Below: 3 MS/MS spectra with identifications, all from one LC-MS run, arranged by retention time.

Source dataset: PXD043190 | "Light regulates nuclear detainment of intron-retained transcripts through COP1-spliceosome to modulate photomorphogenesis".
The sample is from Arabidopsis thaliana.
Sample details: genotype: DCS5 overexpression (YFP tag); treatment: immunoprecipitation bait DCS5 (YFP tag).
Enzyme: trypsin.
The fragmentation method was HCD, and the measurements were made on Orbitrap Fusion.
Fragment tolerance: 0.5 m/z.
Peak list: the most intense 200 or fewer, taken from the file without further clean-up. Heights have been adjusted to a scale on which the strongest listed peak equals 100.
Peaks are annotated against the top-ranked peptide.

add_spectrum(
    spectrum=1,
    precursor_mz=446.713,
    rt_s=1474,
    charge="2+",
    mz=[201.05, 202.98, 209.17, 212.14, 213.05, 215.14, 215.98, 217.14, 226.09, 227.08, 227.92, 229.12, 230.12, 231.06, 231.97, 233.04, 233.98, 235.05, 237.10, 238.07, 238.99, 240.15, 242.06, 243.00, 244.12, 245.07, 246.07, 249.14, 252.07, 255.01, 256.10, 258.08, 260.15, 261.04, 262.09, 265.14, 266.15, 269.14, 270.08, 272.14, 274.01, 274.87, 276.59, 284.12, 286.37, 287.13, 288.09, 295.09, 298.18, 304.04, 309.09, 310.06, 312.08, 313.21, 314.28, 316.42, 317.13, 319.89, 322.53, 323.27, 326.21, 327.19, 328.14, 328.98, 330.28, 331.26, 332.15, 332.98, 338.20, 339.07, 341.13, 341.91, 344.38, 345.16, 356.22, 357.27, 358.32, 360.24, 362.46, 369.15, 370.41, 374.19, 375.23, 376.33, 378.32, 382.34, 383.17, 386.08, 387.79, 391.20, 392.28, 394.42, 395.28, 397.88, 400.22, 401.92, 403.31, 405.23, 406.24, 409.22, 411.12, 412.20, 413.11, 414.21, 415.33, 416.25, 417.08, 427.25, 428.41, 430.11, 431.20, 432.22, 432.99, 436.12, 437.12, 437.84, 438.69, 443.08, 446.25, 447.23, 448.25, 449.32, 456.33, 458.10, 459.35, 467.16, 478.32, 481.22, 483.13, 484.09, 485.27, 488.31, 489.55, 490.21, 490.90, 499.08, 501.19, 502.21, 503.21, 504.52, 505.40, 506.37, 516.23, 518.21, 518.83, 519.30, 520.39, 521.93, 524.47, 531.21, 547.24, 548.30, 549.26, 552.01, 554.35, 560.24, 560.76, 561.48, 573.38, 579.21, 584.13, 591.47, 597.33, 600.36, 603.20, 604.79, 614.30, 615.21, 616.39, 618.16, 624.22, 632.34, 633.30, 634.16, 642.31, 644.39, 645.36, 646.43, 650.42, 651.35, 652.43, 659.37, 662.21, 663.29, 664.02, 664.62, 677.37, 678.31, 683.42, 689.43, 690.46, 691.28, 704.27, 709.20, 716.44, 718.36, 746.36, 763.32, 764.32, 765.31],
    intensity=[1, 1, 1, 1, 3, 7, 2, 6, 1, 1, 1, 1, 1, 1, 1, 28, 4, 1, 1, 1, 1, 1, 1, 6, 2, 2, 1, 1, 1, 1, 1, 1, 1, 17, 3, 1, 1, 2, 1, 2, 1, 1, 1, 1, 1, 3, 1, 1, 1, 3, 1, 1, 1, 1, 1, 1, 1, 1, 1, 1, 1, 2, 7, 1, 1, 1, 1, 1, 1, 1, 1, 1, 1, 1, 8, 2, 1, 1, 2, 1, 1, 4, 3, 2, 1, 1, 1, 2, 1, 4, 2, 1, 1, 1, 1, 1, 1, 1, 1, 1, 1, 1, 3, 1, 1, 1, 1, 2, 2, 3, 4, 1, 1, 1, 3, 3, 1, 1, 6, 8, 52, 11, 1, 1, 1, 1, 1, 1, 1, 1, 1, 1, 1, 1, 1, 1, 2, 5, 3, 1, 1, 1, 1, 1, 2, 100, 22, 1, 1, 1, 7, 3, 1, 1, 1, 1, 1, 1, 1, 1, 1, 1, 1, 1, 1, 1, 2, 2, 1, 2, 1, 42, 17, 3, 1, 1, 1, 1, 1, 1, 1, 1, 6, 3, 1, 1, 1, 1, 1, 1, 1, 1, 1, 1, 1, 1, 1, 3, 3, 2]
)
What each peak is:
y6 519.30
y7 632.34
y8 763.32
b3 374.19
b4 431.20
y6-17 502.21
b3-18 356.22
b4-18 413.11
a2 233.04
b2 or y2 261.04
b3-18 isotope 357.27
b4-18 isotope 414.21
b4 isotope 432.22
y6 isotope 520.39
y7 isotope 633.30
Rank 1: EMLGSGGNK - 95%
Mods: none; Theoretical neutral mass: 891.4120 Da; Stretches of unproven order: S5-K9

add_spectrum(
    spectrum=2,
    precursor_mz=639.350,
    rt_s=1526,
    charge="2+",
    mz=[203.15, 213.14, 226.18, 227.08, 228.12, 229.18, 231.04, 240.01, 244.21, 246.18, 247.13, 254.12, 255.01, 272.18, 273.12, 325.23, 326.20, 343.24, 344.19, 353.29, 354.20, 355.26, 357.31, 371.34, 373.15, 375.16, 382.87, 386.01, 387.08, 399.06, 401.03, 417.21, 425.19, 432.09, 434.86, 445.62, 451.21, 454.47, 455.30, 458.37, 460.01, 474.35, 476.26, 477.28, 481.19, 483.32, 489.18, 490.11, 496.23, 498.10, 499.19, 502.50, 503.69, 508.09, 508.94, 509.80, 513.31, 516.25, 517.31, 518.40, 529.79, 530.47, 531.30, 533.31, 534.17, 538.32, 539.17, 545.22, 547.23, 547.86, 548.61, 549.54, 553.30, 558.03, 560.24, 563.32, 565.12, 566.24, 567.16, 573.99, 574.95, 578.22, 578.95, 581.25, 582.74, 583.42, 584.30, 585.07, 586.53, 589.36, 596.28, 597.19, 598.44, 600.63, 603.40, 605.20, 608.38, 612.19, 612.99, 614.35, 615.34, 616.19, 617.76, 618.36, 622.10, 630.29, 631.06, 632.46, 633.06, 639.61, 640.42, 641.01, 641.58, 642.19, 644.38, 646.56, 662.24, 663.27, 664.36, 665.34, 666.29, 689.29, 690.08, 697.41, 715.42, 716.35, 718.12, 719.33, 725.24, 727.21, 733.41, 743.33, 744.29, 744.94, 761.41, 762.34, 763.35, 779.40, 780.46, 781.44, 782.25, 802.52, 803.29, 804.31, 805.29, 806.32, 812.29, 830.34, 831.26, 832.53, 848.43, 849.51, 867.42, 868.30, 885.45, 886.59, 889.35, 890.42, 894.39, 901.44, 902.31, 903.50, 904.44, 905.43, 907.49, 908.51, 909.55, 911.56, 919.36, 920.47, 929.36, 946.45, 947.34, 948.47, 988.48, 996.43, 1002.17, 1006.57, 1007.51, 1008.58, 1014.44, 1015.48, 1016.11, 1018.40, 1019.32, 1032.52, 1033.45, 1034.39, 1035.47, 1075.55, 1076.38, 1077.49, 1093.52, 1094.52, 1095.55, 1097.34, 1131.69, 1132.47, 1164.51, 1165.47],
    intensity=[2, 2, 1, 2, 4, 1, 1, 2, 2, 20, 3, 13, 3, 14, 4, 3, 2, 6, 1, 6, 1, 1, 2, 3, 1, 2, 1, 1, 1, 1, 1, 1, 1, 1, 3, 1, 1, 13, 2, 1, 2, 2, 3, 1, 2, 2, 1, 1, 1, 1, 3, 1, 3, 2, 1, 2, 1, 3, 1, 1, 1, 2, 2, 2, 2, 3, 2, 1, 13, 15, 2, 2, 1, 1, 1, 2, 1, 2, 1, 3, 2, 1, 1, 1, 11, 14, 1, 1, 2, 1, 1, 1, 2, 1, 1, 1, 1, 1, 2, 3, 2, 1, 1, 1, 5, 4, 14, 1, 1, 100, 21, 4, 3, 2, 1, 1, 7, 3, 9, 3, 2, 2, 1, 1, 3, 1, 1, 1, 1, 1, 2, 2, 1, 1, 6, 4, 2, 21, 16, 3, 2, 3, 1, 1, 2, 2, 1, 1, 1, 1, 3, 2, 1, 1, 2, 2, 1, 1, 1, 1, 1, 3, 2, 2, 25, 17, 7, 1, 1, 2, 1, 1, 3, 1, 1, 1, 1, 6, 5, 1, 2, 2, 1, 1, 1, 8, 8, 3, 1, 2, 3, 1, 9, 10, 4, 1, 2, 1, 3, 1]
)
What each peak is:
y2 246.18
y3 375.16
y4 476.26
y5 563.32
y6 664.36
y7 779.40
y8 907.49
y8^2 454.47
y9 1006.57
y10 1093.52
y10^2 547.23
y11 1164.51
y11^2 582.74
b3 272.18
b4 371.34
b5 499.19
b6 614.35
b7 715.42
b8 802.52
b9 903.50
b10 1032.52
b11 1131.69
y2-18 228.12
y7-18 761.41
y10-18 1075.55
b3-18 254.12
b4-18 353.29
b7-18 697.41
b9-18 885.45
b10-18 1014.44
a3 244.21
a4 343.24
prec-18^2 630.29
b4-18 isotope 354.20
y6 isotope 665.34
b7 isotope 716.35
b9 isotope 904.44
y8 isotope 908.51
y11 isotope 1165.47
Rank 1: LASVKDTSTEVK - 99%
Mods: none; Theoretical neutral mass: 1276.6874 Da; Stretches of unproven order: none

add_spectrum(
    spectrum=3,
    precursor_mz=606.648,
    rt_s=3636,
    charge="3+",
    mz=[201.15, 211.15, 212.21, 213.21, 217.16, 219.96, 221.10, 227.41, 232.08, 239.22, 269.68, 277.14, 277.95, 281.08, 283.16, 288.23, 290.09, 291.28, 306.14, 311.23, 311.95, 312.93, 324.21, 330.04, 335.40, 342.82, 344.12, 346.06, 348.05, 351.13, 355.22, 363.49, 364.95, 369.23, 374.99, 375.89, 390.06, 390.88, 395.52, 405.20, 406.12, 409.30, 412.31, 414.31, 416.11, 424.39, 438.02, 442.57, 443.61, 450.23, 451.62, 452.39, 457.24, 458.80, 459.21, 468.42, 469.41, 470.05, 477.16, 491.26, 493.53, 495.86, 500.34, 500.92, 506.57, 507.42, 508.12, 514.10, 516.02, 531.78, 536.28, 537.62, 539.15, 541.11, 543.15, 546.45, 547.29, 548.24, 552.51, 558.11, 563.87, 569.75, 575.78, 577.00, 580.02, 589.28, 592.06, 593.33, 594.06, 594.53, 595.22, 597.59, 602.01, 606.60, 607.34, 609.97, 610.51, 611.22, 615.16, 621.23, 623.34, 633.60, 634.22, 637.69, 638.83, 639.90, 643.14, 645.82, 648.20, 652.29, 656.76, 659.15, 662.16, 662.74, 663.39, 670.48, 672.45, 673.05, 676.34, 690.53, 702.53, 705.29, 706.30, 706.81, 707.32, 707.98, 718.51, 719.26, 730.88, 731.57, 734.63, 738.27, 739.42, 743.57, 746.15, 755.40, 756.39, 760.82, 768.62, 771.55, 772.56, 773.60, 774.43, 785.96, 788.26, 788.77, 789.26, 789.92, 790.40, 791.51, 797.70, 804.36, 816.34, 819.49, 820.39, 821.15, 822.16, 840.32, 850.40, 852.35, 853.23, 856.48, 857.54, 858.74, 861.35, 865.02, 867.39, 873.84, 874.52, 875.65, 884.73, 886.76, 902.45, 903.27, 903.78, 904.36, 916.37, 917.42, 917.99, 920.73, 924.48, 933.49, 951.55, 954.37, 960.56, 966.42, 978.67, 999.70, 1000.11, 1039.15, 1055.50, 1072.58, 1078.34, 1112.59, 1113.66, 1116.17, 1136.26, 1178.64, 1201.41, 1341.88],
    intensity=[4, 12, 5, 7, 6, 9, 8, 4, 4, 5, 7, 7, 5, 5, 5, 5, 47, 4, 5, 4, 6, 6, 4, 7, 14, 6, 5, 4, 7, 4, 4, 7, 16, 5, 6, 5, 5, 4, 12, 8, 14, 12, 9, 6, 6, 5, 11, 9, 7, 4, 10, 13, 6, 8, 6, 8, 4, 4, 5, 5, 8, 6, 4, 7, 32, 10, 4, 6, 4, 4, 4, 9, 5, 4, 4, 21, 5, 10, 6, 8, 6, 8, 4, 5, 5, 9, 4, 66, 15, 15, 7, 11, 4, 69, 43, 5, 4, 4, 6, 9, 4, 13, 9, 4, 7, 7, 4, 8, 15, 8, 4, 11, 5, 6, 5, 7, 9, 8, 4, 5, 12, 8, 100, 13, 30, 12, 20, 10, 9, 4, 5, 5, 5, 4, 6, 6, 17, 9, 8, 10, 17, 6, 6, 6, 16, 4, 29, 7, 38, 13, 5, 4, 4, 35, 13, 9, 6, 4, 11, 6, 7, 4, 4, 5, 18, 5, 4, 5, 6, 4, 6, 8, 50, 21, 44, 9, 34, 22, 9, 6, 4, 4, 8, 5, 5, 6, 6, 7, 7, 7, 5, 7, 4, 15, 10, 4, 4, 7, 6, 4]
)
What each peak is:
y2 290.09
y3 405.20
y5 593.33
y6 706.30
y7 819.49
y8 916.37
y8^2 458.80
b7^2 395.52
b8 902.45
b8^2 451.62
b10 1112.59
b7 or y14^2 789.26
y7 isotope 820.39
b8 isotope 903.27
y8 isotope 917.42
b10 isotope 1113.66
Rank 1: KLAETMDLPIISTDDR - 99%
Mods: none; Theoretical neutral mass: 1816.9241 Da; Stretches of unproven order: K1-D7, S12-T13, D15-R16